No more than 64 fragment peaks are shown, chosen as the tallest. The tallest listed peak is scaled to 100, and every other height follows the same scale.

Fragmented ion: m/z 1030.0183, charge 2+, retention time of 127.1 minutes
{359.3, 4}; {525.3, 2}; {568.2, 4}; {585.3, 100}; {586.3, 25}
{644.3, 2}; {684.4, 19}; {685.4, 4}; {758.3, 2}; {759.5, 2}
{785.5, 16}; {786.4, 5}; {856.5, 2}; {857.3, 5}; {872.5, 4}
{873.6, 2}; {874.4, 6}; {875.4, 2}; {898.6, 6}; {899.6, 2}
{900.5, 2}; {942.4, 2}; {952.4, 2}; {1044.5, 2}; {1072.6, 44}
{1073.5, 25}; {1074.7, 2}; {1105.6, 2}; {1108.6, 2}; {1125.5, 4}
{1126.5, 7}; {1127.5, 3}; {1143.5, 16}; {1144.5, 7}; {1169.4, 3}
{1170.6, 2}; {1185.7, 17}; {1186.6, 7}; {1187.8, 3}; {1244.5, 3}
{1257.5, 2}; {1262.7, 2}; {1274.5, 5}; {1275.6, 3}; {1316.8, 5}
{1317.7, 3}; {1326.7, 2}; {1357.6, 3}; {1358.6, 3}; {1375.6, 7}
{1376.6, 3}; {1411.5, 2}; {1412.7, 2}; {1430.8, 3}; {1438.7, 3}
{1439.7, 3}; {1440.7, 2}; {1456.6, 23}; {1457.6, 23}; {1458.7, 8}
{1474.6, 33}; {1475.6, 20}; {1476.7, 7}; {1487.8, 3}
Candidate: VIDDEGNMLGVMTVPEALR (confidence 99%)
PTMs: none | Chemical formula: C87H147N23O30S2 | Error: +4.6 ppm | Intensity explained: 88% | Protein: Translation initiation factor IF-3 (infC, A0A1Z3N990) | Protein positions: 14-32
Fragment annotation:
* 359.3 = y_3
* 568.2 = y_5-17
* 585.3 = y_5
* 586.3 = y_5 M+1
* 684.4 = y_6
* 685.4 = y_6 M+1
* 785.5 = y_7
* 786.4 = y_7 M+1
* 857.3 = b_8-17
* 874.4 = b_8
* 875.4 = b_8 M+1
* 898.6 = y_8-18
* 1044.5 = b_10
* 1072.6 = y_10
* 1073.5 = y_10 M+1
* 1125.5 = b_11-18
* 1126.5 = b_11-17
* 1127.5 = b_11-17 M+1
* 1143.5 = b_11
* 1144.5 = b_11 M+1
* 1185.7 = y_11
* 1186.6 = y_11 M+1
* 1257.5 = b_12-17
* 1274.5 = b_12
* 1275.6 = b_12 M+1
* 1316.8 = y_12
* 1317.7 = y_12 M+1
* 1357.6 = b_13-18
* 1375.6 = b_13
* 1376.6 = b_13 M+1
* 1430.8 = y_13
* 1456.6 = b_14-18
* 1457.6 = b_14-17
* 1458.7 = b_14-17 M+1
* 1474.6 = b_14
* 1475.6 = b_14 M+1
* 1487.8 = y_14

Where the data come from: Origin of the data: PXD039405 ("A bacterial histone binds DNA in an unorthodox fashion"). Recorded for this sample: organism: Bdellovibrio bacteriovorus; material: cells; extract: sucrose gradient top fraction (soluble cytosolic proteins); method: LTQ Orbitrap Velos, CID, 120 min stepped gradient. Digestion enzyme: trypsin. Frag. method: CID. Fragment masses are of low resolution, good to about 0.5 m/z.